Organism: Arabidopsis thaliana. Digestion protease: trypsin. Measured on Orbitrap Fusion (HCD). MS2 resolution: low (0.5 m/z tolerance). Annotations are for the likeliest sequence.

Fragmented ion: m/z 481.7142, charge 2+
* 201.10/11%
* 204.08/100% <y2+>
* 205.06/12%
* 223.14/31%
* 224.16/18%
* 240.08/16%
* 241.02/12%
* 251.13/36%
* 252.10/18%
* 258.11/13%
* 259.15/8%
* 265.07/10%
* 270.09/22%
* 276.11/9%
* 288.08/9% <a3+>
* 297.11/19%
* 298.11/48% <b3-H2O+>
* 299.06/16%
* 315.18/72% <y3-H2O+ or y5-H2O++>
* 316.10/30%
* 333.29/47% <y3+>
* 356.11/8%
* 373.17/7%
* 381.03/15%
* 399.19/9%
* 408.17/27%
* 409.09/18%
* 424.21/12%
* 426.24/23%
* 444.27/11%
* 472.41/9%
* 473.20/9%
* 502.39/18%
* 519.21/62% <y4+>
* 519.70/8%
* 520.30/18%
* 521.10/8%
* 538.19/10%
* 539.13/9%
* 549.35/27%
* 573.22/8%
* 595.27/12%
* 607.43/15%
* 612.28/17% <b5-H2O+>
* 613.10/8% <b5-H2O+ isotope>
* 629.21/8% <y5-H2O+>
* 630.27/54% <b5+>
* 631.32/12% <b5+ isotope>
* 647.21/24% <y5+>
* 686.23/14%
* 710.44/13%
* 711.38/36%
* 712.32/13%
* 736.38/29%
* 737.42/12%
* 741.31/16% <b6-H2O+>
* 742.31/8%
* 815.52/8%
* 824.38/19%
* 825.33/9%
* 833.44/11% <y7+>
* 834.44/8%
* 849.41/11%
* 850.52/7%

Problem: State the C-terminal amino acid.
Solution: Lysine, i.e. K.

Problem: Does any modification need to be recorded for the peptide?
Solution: Modifications to report: none.

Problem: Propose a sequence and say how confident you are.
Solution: EGEQWEGK
Assignment confidence: confident, 99%
Other possibilities: none found